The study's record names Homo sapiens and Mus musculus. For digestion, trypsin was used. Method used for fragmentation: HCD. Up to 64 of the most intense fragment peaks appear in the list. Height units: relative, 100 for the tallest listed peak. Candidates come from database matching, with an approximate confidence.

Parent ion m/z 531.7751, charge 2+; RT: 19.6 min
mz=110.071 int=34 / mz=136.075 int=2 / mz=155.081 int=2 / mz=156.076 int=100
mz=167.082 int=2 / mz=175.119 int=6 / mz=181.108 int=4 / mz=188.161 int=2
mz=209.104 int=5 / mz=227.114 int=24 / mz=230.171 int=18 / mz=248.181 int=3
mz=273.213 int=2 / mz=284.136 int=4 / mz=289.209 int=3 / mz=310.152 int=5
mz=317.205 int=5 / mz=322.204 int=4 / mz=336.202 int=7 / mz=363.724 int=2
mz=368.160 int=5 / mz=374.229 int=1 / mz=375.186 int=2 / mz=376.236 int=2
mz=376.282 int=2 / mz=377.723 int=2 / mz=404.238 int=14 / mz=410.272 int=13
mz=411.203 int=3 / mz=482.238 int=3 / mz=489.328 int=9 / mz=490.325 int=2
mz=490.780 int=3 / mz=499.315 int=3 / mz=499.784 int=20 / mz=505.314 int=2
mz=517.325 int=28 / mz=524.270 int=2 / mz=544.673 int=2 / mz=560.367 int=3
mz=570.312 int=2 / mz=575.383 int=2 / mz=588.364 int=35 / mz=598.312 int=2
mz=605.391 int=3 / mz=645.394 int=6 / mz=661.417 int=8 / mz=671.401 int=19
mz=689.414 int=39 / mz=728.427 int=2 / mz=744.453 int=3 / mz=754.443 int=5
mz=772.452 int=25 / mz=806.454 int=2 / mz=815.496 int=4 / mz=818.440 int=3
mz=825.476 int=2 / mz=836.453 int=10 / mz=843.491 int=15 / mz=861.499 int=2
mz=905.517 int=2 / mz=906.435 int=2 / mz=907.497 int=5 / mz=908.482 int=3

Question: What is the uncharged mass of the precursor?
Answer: The neutral mass is 1061.536 Da, from (m/z − 1.00728) × 2.

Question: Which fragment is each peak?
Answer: 110.071: imm H, 156.076: y1, 209.104: y2-18, 227.114: y2, 230.171: intact tag, 289.209: a1, 310.152: y3-64, 317.205: b1, 376.236: a2, 404.238: b2, 411.203: y4-64, 482.238: y5-64, 489.328: a3, 499.315: b3-18, 499.784: prec-64^2+, 517.325: b3, 560.367: a4, 588.364: b4, 661.417: a5, 671.401: b5-18, 689.414: b5, 772.452: b6-64, 818.440: b6-18, 836.453: b6, 843.491: b7-64, 907.497: b7

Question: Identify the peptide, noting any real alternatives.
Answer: (tmt)-SSLATM(ox)AH, 99%